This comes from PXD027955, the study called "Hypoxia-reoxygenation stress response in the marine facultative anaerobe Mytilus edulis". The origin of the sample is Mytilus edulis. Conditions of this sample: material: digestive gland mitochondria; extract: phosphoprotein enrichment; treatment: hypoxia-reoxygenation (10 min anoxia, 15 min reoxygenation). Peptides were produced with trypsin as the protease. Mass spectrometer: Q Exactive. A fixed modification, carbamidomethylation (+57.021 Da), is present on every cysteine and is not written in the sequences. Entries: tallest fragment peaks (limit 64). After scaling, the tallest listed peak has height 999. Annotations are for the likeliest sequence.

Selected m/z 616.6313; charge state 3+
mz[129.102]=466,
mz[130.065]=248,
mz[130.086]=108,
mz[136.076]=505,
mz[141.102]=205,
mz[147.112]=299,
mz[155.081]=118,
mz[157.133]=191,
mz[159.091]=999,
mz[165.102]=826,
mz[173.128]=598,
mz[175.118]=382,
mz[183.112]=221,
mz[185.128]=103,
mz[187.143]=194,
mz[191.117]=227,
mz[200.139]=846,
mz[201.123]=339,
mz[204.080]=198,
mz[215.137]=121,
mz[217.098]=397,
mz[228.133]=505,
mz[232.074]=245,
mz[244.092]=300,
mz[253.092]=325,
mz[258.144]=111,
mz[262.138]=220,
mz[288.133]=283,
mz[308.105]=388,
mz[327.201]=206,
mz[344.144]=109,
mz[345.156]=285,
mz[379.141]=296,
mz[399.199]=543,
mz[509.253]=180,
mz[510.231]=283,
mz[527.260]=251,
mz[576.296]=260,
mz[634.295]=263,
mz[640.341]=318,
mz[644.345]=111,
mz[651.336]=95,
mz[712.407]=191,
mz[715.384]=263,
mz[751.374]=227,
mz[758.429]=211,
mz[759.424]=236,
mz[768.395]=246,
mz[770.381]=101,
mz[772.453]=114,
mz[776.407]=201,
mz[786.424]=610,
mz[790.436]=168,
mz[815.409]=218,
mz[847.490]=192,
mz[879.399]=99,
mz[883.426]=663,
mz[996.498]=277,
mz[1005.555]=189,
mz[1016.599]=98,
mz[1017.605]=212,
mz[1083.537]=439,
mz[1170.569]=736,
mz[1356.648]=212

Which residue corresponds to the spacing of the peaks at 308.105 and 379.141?
They sit 71.036 apart, and that matches alanine (A) (residue mass 71.037).

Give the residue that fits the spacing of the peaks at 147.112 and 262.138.
That is a gap of 115.026, so it matches aspartate (D) (residue mass 115.027).

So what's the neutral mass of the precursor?
Result 1846.872 Da; calc: (m/z − 1.00728) × 3.

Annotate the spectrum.
y1 147.112; y2 262.138; y3 399.199; y4 527.260; y5 640.341; y6 768.395; y7 883.426; y8 996.498; y9 1083.537; y10 1170.569; y11 1356.648; b2 308.105; b3 379.141; y1-H2O 129.102; y1-NH3 130.086; y4-NH3 510.231; y6-NH3 751.374; int. CAL 345.156; Imm-W 159.091

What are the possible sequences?
1. FCALWSSLDQLQHDK	confident

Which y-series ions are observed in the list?
y1, y2, y3, y4, y5, y6, y7, y8, y9, y10 and y11.

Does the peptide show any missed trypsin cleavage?
No missed sites.

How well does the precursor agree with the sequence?
The computed m/z is 616.6297; the error is therefore +2.6 ppm.

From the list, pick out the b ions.
b2 and b3.